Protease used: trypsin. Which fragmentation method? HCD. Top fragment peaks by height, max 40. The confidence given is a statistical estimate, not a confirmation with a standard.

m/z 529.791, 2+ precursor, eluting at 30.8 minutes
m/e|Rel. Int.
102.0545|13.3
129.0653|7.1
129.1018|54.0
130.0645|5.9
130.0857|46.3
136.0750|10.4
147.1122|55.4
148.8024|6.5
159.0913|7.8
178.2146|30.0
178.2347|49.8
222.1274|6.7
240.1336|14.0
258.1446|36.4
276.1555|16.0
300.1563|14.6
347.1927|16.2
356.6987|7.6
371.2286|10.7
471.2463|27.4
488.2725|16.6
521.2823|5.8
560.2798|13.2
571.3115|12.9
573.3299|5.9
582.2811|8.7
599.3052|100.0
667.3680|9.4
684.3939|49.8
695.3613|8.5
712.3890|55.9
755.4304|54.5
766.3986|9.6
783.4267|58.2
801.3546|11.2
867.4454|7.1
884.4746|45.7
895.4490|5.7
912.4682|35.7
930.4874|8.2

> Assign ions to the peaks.
102.0545  immonium E
129.1018  y1-H2O
130.0857  y1-NH3
147.1122  y1
159.0913  immonium W
222.1274  y4-NH3++
258.1446  y2-H2O
276.1555  y2
300.1563  b5++
347.1927  y3
356.6987  b6++
471.2463  b4
521.2823  precursor-NH3++
571.3115  y5-NH3
582.2811  b5-NH3
599.3052  b5
684.3939  a6
695.3613  b6-NH3
712.3890  b6
755.4304  a7
766.3986  b7-NH3
783.4267  b7
884.4746  a8
895.4490  b8-NH3
912.4682  b8

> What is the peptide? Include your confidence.
RGWAQLAEK - very strong, 99%

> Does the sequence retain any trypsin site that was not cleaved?
Missed cleavage count: 1; located after R1.

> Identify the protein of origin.
DExH-box ATP-dependent RNA helicase DExH12 (BRR2A, Q9SYP1), residues 1126 to 1134 (not unique: other genes encoding it, 3).